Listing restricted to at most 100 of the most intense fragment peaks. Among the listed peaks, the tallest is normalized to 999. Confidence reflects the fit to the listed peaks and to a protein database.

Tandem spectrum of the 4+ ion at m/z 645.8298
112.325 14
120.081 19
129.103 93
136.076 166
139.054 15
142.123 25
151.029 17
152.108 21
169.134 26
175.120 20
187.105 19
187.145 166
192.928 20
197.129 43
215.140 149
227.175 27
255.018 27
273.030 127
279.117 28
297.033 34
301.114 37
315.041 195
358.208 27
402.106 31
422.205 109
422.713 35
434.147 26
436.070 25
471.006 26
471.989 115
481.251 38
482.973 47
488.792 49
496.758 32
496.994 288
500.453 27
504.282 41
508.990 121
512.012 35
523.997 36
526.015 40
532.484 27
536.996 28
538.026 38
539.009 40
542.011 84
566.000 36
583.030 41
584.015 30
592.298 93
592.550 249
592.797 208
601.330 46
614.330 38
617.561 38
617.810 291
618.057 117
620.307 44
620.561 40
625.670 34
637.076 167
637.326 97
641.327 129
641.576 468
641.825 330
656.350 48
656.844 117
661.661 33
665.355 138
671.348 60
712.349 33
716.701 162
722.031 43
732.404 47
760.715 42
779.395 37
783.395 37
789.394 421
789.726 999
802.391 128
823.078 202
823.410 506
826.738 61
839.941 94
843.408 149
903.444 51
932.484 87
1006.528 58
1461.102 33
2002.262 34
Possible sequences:
1. LTSMHFYGWKQGLKTGMYYLR	0.99
PTMs: none; Molecular formula: C121H178N30O29S2; Neutral mass: 2579.290 Da
Interpreted peaks: 120.081 = imm. F; 136.076 = imm. Y; 175.120 = y1+; 187.145 = a2+; 197.129 = b2-H2O+; 215.140 = b2+; 592.298 = y19++++; 592.550 = y19++++ iso1; 592.797 = y19++++ iso2; 601.330 = y10++; 614.330 = y4+; 617.561 = y20++++; 641.327 = precursor-H2O++++; 641.576 = precursor-NH3++++; 641.825 = precursor-NH3++++ iso1; 656.350 = y11-H2O++; 656.844 = y11-NH3++; 665.355 = y11++; 716.701 = y17+++; 789.394 = y19+++; 789.726 = y19+++ iso1; 802.391 = y6+; 823.078 = y20+++; 823.410 = y20+++ iso1; 903.444 = y7+; 932.484 = y15++

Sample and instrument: Sample origin: Homo sapiens. Protease for the digest: trypsin. Frag. method: HCD.